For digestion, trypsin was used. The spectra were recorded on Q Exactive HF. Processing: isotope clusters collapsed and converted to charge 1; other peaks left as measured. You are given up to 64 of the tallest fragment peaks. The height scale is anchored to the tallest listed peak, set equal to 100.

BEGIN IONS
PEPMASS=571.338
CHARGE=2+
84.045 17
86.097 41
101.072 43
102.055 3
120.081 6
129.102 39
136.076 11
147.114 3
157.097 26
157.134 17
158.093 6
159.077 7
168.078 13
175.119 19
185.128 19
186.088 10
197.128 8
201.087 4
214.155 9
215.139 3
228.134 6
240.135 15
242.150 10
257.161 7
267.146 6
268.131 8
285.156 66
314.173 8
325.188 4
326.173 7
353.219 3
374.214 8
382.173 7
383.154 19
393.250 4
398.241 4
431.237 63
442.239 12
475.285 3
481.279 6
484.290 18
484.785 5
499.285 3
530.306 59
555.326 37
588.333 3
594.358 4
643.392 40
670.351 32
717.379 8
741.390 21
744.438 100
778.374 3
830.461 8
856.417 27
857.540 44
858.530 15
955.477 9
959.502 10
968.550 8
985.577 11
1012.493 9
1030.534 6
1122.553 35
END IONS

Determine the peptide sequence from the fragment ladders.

The precursor ion (m/z 571.338, charge 2+) has a neutral mass of 1140.661 Da.

In the y series, reading runs from the C-terminus and begins at water plus a proton (19.018):
y1 175.119: +156.101 = R
y3 374.214: +199.095 = a gap, perhaps A + Q
y4 431.237: +57.023 = G
y5 530.306: +99.069 = V
y6 643.392: +113.086 = L/I
y7 744.438: +101.046 = T
y9 985.577: +241.139 = a gap, perhaps L/I + Q
Spacing between the final y ion and MH+: 156.09 = a gap, perhaps R, or G + V

In the b series, reading runs from the N-terminus and begins at a proton (1.007):
b ion 157.097: +156.090 = a gap, perhaps R, or G + V
b ion 285.156: +128.059 = Q
b ion 398.241: +113.085 = L/I
b ion 499.285: +101.044 = T

From these steps alone: [156.090]QLTLVG[199.095]R. L is written for L/I.

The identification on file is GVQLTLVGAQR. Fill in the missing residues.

GV weighs 156.090, for the gap of 156.090.
AQ weighs 199.096, for the gap of 199.095.
Whole peptide: calculated 1140.662 Da, measured 1140.661.

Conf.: 99%
Marked peaks:
imm. Q-NH3	84.045
imm. L/I	86.097
imm. Q	101.072
a2	129.102
b2	157.097
y1-NH3	158.093
y1	175.119
internal-LT-H2O	197.128
internal-QL-CO	214.155
internal-LT	215.139
internal-VQ	228.134
internal-QL	242.150
a3	257.161
b3-H2O	267.146
b3-NH3	268.131
b3	285.156
y3	374.214
b4	398.241
y4	431.237
b5-H2O	481.279
y9-H2O 2+	484.290
y9-NH3 2+	484.785
b5	499.285
y5	530.306
b6-H2O	594.358
y6	643.392
y7	744.438
y9-NH3	968.550
y9	985.577